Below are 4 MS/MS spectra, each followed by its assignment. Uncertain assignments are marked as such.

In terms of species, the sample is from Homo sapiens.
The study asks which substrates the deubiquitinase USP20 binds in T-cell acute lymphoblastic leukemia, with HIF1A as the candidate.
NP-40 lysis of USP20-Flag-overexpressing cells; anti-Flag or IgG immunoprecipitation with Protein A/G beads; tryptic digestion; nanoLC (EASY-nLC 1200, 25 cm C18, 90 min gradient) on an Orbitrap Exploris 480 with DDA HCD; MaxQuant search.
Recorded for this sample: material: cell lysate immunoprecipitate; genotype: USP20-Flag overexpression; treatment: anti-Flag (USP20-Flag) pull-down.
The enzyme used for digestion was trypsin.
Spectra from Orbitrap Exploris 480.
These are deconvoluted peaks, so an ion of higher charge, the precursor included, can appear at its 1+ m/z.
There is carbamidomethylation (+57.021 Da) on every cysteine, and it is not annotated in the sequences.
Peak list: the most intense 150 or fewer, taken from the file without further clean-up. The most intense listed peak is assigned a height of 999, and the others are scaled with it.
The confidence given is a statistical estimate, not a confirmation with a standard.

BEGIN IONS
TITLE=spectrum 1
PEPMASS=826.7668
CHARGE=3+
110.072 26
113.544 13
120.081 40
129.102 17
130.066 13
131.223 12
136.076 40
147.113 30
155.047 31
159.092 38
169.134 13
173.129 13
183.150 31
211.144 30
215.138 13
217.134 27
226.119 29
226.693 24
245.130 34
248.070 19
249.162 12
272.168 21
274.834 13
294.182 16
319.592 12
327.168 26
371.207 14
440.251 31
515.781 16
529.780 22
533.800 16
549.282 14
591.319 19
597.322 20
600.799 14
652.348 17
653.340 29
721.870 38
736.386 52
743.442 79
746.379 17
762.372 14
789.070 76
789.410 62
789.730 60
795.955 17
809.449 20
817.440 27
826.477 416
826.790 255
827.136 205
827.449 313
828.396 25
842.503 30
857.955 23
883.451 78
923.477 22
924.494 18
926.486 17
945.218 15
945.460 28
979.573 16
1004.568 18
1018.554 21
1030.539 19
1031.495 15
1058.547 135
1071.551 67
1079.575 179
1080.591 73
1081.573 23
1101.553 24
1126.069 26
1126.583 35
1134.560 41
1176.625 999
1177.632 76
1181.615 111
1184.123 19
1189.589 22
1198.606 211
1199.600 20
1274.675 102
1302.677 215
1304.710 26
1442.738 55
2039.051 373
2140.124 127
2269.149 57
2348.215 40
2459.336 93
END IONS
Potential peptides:
  LPQTPLDTGIPFPPVFSTSSAGVK with a sodium ion in place of a proton (+21.982 Da); the site is not settled: about even
Matched peaks: 1176.625: y12, 2039.051: y20, 1302.677: b12, 1079.575: y11, 1058.547: b10, 2140.124: y21, 1274.675: a12, 883.451: y9, 1177.632: y12+i, 789.070: y23^3, 789.410: y23^3+i, 736.386: y8, 120.081: imm F, 245.130: PF internal, 440.251: b4, 183.150: a2, 147.113: y1, 211.144: b2, 226.119: PQ internal, 653.340: y13-18^2, 945.460: b9, 217.134: PF-28 internal, 327.168: PQT internal, 1126.069: y22-17^2, 129.102: y1-18, 294.182: PPV internal

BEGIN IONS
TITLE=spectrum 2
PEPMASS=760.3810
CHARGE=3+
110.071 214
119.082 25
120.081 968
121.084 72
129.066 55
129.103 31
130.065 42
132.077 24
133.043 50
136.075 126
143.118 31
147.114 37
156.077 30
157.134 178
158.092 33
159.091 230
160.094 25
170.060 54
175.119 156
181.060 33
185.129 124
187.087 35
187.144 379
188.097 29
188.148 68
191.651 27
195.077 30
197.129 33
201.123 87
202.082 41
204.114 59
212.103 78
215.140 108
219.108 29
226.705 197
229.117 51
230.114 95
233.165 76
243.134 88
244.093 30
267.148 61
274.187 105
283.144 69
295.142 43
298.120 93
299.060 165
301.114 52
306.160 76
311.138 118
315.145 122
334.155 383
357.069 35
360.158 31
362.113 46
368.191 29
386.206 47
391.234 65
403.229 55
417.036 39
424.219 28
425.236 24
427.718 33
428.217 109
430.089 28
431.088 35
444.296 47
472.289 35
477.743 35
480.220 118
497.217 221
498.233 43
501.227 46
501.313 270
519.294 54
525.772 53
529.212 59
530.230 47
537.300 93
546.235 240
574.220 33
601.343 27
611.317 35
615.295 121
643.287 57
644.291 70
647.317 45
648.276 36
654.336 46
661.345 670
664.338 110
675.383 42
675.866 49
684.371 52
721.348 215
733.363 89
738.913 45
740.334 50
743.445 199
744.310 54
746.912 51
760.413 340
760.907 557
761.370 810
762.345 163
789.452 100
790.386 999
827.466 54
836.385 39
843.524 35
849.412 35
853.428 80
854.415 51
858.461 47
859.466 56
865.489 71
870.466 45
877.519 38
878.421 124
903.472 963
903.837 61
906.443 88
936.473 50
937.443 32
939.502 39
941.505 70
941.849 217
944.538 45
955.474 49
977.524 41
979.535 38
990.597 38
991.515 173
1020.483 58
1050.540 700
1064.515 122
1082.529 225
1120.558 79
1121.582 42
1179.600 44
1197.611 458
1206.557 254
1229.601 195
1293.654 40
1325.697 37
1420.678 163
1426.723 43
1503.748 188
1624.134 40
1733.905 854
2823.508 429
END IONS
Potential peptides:
  ALSNCPPLTQFFLECGGLVR: almost certain
PTMs: only the fixed ones
Precursor mass error: -1.2 ppm
Explained intensity: 50%
Protein: Ubiquitin carboxyl-terminal hydrolase 20 (USP20, Q9Y2K6)
Matched peaks: 790.386: y7, 120.081: imm F, 903.472: y8, 1733.905: y15, 1050.540: y9, 661.345: y6, 1197.611: y10, 187.144: LT-28 internal, 501.313: y5, 546.235: b5, 1082.529: b10, 1229.601: b11, 157.134: a2, 175.119: y1, 185.129: b2, 1064.515: b10-18, 615.295: a6, 215.140: LT internal, 274.187: y2, 230.114: TQ internal, 537.300: PPLTQ internal, 243.134: LE internal, 201.123: LS internal, 853.428: b8, 212.103: TQ-18 internal, 121.084: imm F+i, 188.148: LT-28 internal+i, 267.148: FF-28 internal, 529.212: b5-17, 643.287: b6, 525.772: y9^2, 684.371: PPLTQF internal, 740.334: b7, 133.043: imm C(cam), 858.461: y15-18^2, 386.206: b4, 444.296: y4, 654.336: y11-18^2, 362.113: SNC internal, 1179.600: y10-18, 1426.723: y12, 295.142: FF internal, 202.082: SN internal, 158.092: y1-17, 197.129: LT-18 internal, 937.443: b9-17, 368.191: b4-18

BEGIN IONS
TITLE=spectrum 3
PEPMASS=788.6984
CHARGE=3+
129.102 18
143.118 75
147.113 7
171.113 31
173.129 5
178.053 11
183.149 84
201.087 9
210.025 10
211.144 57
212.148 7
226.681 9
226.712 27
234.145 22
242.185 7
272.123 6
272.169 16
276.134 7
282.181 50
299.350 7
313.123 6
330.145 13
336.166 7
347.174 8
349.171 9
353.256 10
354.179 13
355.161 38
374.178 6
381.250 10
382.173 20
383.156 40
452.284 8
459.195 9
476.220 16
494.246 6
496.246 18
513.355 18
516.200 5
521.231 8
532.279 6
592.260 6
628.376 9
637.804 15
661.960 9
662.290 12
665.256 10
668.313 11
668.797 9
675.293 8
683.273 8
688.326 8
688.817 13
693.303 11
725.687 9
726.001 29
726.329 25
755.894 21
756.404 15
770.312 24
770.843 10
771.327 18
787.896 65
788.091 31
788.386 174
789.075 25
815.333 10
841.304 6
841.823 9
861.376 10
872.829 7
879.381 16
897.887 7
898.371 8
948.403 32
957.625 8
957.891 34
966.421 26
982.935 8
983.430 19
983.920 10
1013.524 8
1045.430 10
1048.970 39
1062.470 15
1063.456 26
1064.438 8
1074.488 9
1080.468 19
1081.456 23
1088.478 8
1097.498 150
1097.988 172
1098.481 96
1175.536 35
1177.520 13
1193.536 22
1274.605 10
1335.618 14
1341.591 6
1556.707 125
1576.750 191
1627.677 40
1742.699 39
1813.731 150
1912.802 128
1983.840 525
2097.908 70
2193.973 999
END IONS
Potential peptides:
  AVPIAVADEGESESEDDDLKPR + a sodium ion in place of a proton (+21.982 Da) (site open): about even
Matched peaks: 2193.973: y20, 1983.840: y18, 1813.731: y16, 1097.498: y20^2, 1912.802: y17, 183.149: PI-28 internal, 143.118: a2, 211.144: PI internal, 282.181: PIA internal, 1627.677: y14, 1742.699: y15, 1048.970: y19^2, 948.403: y17-17^2, 171.113: b2, 983.430: y18-18^2, 513.355: y4, 272.169: y2, 381.250: b4, 353.256: a4, 628.376: y5, 452.284: b5, 1088.478: y20-18^2, 898.371: y16-18^2, 242.185: LK internal, 212.148: PI internal+i, 494.246: y8^2

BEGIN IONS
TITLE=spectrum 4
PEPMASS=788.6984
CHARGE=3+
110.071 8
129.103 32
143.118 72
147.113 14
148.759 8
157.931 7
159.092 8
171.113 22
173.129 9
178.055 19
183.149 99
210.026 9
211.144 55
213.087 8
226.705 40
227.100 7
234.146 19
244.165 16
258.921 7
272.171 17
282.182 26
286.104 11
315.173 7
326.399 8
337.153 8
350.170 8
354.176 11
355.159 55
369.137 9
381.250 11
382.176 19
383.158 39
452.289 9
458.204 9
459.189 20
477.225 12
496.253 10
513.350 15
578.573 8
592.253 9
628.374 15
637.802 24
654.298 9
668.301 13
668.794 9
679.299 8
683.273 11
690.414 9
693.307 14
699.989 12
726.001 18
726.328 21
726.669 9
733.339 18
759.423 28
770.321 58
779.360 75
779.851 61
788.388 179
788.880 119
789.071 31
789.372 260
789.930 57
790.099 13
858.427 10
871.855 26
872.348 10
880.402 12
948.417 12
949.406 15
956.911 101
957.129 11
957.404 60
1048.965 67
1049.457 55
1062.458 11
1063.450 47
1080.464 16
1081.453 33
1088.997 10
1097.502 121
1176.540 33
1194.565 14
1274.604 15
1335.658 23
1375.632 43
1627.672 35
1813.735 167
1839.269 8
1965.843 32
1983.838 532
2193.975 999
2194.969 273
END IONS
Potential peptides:
  AVPIAVADEGESESEDDDLKPR, carrying a sodium ion in place of a proton (+21.982 Da) at an undetermined site: highly likely
Protein: Ubiquitin carboxyl-terminal hydrolase 20 (USP20, Q9Y2K6)
Matched peaks: 2193.975: y20, 1983.838: y18, 2194.969: y20+i, 1813.735: y16, 1097.502: y20^2, 956.911: y17^2, 183.149: PI-28 internal, 143.118: a2, 1048.965: y19^2, 957.404: y17^2+i, 211.144: PI internal, 1627.672: y14, 1965.843: y18-18, 282.182: PIA internal, 871.855: y15^2, 171.113: b2, 272.171: y2, 513.350: y4, 628.374: y5, 381.250: b4, 452.289: b5